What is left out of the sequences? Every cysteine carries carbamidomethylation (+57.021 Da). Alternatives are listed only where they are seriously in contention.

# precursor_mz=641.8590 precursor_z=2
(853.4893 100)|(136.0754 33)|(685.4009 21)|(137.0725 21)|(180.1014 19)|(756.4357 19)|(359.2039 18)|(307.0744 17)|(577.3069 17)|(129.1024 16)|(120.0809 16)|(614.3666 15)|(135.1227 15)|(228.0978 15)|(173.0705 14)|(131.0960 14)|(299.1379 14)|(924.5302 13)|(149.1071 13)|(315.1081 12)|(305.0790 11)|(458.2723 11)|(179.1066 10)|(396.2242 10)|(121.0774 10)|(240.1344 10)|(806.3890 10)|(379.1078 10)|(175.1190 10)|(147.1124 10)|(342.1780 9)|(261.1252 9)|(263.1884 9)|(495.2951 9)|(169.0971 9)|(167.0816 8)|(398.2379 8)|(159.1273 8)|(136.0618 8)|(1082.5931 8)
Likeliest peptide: LSGTAPAAGVVPSR
Conf.: confident, 99%
Close rivals: nothing close
Modifications: none; Elemental formula: C55H95N17O18; Matched intensity: 39%; Measured neutral mass: 1281.703 Da; Residues the ladder does not order: L1-S2, G3-A5, G9-V10, P12-S13
Fragment ions:
(853.4893 100) = y9|(136.0754 33) = ?|(685.4009 21) = y7|(137.0725 21) = ?|(180.1014 19) = ?|(756.4357 19) = y8|(359.2039 18) = y3|(307.0744 17) = ?|(577.3069 17) = ?|(129.1024 16) = ?|(120.0809 16) = ?|(614.3666 15) = y6|(135.1227 15) = ?|(228.0978 15) = ?|(173.0705 14) = ?|(131.0960 14) = ?|(299.1379 14) = ?|(924.5302 13) = ?|(149.1071 13) = ?|(315.1081 12) = ?|(305.0790 11) = ?|(458.2723 11) = y4|(179.1066 10) = ?|(396.2242 10) = internal-PAAGV|(121.0774 10) = ?|(240.1344 10) = b3-H2O|(806.3890 10) = ?|(379.1078 10) = ?|(175.1190 10) = y1|(147.1124 10) = ?|(342.1780 9) = y3-NH3|(261.1252 9) = ?|(263.1884 9) = ?|(495.2951 9) = internal-PAAGVV|(169.0971 9) = ?|(167.0816 8) = ?|(398.2379 8) = ?|(159.1273 8) = ?|(136.0618 8) = ?|(1082.5931 8) = y12

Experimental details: The sample derives from Homo sapiens. The sample: strain: primary fibroblasts; material: cell pellet; genotype: wild type; time: 2 days of labeling; growth state: confluent quiescent. The technique used to fragment the peptides was HCD.